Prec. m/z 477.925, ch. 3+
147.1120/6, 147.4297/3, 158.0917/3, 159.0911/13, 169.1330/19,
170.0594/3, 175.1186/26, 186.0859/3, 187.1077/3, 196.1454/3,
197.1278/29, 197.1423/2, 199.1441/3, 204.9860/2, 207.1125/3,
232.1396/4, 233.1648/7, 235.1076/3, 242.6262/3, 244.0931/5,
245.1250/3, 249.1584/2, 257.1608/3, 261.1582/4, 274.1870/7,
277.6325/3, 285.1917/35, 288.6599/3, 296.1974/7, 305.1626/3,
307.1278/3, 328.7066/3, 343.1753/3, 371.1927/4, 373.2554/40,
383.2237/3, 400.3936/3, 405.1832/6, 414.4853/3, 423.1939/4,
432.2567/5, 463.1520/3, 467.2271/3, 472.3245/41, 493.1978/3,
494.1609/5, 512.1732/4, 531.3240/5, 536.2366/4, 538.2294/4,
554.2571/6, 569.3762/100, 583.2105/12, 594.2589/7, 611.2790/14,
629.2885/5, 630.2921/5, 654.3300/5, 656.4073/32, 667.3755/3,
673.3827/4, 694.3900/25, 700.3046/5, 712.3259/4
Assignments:
mz,ion
158.0917,y1-NH3
169.1330,PV-CO internal
175.1186,y1
197.1278,PV internal
199.1441,VV internal
207.1125,FS-CO internal
235.1076,FS internal
244.0931,EN internal
257.1608,y2-NH3
274.1870,y2
285.1917,y5²⁺
296.1974,PVV internal
328.7066,y6²⁺
371.1927,b3
373.2554,y3
467.2271,b4-H2O
472.3245,y4
554.2571,b5-H2O
569.3762,y5
611.2790,b6-H2O
629.2885,b6
656.4073,y6
Proposed peptides: {"QLENSGFSPVVVR": "99%"}
Modified residues: none
Molecular formula: C63H102N18O20
Theoretical neutral mass: 1430.7518 Da
Backbone bonds with an ion: 8 of 12
Source protein: Transcriptional regulator (B9G79_03850, A0A1Z3N5J7)
Organism: Bdellovibrio bacteriovorus
Neutral mass: 1430.753 Da

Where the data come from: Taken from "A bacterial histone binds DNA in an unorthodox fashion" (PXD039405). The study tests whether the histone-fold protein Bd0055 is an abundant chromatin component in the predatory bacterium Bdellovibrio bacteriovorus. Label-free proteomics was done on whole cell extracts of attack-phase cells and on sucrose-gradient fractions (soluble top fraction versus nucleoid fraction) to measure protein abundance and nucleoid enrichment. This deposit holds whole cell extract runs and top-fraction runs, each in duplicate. The sample: organism: Bdellovibrio bacteriovorus; material: cells; extract: whole cell extract; method: Q Exactive, HCD, 120 min gradient. The digest was prepared with trypsin. MS/MS fragmentation: HCD.